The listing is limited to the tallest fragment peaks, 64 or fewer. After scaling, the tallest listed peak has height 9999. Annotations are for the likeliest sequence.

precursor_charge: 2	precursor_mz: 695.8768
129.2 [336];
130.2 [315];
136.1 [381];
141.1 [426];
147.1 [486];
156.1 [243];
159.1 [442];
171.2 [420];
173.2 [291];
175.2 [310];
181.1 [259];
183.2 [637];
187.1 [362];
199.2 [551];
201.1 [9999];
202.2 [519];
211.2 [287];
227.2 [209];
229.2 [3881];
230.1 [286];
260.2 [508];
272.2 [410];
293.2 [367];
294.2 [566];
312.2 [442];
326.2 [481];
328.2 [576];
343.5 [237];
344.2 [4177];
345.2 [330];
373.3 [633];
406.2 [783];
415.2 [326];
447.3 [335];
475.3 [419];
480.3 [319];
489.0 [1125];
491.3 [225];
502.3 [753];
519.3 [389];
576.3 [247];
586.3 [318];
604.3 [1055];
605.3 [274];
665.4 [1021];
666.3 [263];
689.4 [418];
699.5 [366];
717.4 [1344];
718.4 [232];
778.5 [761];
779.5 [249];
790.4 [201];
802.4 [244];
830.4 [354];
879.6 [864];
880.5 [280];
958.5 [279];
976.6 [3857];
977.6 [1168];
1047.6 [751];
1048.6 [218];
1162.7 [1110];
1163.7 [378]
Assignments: a2 (201.1); b3 (344.2); b2 (229.2); y8 (976.6); y8 isotope (977.6); y8 2+ (489.0); y10 (1162.7); y5 (665.4); y7 (879.6); y6 (778.5); y4 (502.3); y9 (1047.6); y3 (373.3); y2 (260.2); y1 (147.1); b3-H2O (326.2); imm. Y (136.1); y10 isotope (1163.7); y1-H2O (129.2); b4 (415.2); b2-H2O (211.2); y7 isotope (880.5); y8-H2O (958.5); y5 isotope (666.3); y6 isotope (779.5); y9 isotope (1048.6)
Suggested sequence: DLDAPTLYELLK (high)
PTMs: none | Molecular formula: C64H103N13O21 | Calculated monoisotopic mass: 1389.7391 Da | Precursor mass error: -0.1 ppm | Matched intensity: 69% | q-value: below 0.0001 | Protein match: ElaA protein (MSMEG_2614, A0QVL3) | Residues: 12-23 | Precursor neutral mass: 1389.739 Da

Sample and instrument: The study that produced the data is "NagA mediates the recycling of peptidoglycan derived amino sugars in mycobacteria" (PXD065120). The specimen is from Mycolicibacterium smegmatis. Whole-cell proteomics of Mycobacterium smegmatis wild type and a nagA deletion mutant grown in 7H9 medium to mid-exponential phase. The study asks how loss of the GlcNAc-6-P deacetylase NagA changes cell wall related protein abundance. Peptides were generated by digestion with trypsin. Instrument = Orbitrap Fusion. Low-resolution MS/MS; allow 0.5 m/z on fragment masses.